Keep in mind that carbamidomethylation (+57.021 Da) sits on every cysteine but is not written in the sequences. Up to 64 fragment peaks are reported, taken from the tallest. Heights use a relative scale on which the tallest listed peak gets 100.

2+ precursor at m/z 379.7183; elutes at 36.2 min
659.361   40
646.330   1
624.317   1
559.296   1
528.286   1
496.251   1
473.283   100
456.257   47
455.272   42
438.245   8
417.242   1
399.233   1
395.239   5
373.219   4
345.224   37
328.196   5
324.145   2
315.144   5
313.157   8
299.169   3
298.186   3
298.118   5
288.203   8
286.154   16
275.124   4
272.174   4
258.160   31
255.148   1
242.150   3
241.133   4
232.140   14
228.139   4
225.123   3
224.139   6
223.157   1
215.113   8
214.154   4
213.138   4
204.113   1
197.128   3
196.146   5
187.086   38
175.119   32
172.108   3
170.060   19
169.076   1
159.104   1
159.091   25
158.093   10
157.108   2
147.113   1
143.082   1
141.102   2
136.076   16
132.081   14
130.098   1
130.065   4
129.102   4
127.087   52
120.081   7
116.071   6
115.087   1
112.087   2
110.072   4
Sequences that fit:
1. VWQLGR	99%
PTMs: none; Elemental formula: C35H55N11O8; Calculated mass: 757.4235 Da; Bond coverage: 5 of 5; Source protein: SEC14-like protein 1 (SEC14L1, Q92503); Location: 598-603; Protein's organism: Homo sapiens; Precursor neutral mass: 757.422 Da; Order not fixed by the main ion series: none
Peak assignments:
112.09 imm. R-NH3
157.11 y1-H2O
158.09 y1-NH3
159.09 imm. W
175.12 y1
214.15 internal QL-CO
215.11 y2-NH3
232.14 y2
242.15 internal QL
258.16 a2
286.15 b2
299.17 internal QLG
315.14 internal WQ
328.20 y3-NH3
345.22 y3
455.27 y4-H2O
456.26 y4-NH3
473.28 y4
659.36 y5

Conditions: This sample is of Homo sapiens origin. Protease: trypsin. Fragmentation was done with HCD.